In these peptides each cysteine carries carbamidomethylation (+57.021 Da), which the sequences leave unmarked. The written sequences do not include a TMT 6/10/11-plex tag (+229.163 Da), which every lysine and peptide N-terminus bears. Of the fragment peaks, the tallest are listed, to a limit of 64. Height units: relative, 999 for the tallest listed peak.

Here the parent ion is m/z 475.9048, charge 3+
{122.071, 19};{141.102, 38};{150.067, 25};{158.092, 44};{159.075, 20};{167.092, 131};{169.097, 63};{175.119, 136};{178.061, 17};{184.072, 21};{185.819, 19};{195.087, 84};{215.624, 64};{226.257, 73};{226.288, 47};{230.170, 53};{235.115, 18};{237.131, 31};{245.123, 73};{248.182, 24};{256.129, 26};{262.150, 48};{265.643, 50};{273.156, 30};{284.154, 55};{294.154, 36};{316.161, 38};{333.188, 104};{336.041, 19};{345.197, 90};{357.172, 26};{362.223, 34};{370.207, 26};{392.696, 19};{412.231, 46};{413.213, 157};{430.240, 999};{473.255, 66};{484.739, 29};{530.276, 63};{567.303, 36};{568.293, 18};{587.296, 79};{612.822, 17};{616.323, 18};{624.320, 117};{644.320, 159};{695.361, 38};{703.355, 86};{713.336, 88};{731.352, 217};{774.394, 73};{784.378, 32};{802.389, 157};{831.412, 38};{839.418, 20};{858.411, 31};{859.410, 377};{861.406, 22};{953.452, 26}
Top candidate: DQGGGSAGHPASR
Conf.: confident, 99%
Calculated monoisotopic mass: 1424.6959 Da | Precursor error: -2.4 ppm | Share of listed intensity explained: 86% | Cleavages seen: 12 of 12 | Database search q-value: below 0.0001 | From protein: E3 ubiquitin-protein ligase MYCBP2 (MYCBP2, O75592) | Protein positions: 89-101 | Neutral mass: 1424.693 Da
Ion assignments:
* 141.102 = int(PA-CO)
* 158.092 = y1-NH3
* 159.075 = int(SA)
* 167.092 = int(GH-CO)
* 169.097 = int(PA)
* 175.119 = y1
* 195.087 = int(GH)
* 215.624 = y4++
* 230.170 = whole tag
* 245.123 = y2-NH3
* 256.129 = int(PAS)
* 262.150 = y2
* 284.154 = y5++
* 316.161 = y3-NH3
* 333.188 = y3
* 345.197 = b1
* 412.231 = y4-H2O
* 413.213 = y4-NH3
* 430.240 = y4
* 473.255 = b2
* 530.276 = b3
* 567.303 = y5
* 587.296 = b4
* 616.323 = a5
* 624.320 = y6
* 644.320 = b5
* 695.361 = y7
* 703.355 = a6
* 713.336 = b6-H2O
* 731.352 = b6
* 774.394 = a7
* 784.378 = b7-H2O
* 802.389 = b7
* 831.412 = a8
* 839.418 = y9
* 859.410 = b8
* 953.452 = y11

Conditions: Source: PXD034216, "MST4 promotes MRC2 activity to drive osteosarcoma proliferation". The sample was sourced from Homo sapiens. The sample: strain: SaOS-2; material: osteosarcoma cells; tmt mix: MST4 overexpression and empty vector control, three replicates each. The proteins underwent trypsin digestion. Spectra were acquired by HCD fragmentation; the instrument was Orbitrap Fusion.